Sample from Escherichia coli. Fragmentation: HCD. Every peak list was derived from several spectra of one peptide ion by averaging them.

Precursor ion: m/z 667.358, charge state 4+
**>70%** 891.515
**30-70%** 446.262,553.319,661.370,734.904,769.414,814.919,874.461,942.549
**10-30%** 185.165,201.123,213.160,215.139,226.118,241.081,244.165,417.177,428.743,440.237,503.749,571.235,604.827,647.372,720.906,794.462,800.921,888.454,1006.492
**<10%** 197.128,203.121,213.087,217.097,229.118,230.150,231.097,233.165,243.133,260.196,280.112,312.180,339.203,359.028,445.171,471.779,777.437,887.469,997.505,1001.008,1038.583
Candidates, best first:
  TREAQGQRLPALFC[Carbamidomethyl]FPQILQHR, 90%
Modifications: carbamidomethylation on C14 | Chemical formula: C118H188N38O31S | Bonds covered: 10 of 21 | Protein match: Biosynthetic arginine decarboxylase (speA, P21170) | Location: 78-99 | Organism: Escherichia coli | Order not shown by the fragments: T1-A11, H21-R22
Marked peaks: y2 +HR = 312.180, y3 +Q = 440.237, y4 +L = 553.319, y6 +QI = 794.462, y7 +P = 891.515, y7++ = 446.262, y8 +F = 1038.583, b11++ = 604.827, b12++ +L = 661.370, b13++ +F = 734.904, b14++ +C[Carbamidomethyl] = 814.919, b15++ +F = 888.454, b17++ +PQ = 1001.008, y6-NH3 = 777.437, int. PQ = 226.118, int. PQI = 339.203